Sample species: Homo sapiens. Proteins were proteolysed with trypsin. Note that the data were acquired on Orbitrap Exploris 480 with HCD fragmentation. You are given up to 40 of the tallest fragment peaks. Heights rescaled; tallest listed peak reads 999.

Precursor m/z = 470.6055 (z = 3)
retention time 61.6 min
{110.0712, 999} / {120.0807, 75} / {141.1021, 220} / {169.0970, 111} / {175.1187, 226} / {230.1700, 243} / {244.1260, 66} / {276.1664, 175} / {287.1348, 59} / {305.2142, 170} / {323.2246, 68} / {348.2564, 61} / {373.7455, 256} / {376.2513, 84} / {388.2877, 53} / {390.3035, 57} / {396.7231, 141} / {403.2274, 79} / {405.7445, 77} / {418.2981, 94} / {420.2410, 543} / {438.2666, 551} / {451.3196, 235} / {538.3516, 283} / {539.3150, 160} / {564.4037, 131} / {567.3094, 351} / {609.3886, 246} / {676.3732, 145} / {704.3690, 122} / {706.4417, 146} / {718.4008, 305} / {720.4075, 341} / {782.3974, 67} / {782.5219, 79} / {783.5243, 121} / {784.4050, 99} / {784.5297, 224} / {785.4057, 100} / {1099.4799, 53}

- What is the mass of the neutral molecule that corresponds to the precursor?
  1408.795 Da, where the mass equals 3 times (m/z − 1.00728).

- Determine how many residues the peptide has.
  7 residues.

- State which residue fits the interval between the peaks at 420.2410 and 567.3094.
  The spacing comes out at 147.0684. That corresponds to phenylalanine (F), residue mass 147.0684.

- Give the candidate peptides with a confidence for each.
  [+304.2071]-DFHPASK[+304.2071], probability 99%

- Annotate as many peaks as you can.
  y1 (451.3196); y2 (538.3516); y3 (609.3886); y4 (706.4417); b1 (420.2410); b2 (567.3094); b3 (704.3690); a2 (539.3150); a3 (676.3732); int(PA-CO) (141.1021); int(PA) (169.0970); imm(H) (110.0712); imm(F) (120.0807); cleaved tag (305.2142)

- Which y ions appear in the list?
  y1, y2, y3 and y4.

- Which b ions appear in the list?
  b1, b2 and b3.

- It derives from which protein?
  Corepressor interacting with RBPJ 1 (CIR1, Q86X95), residues 13 to 19.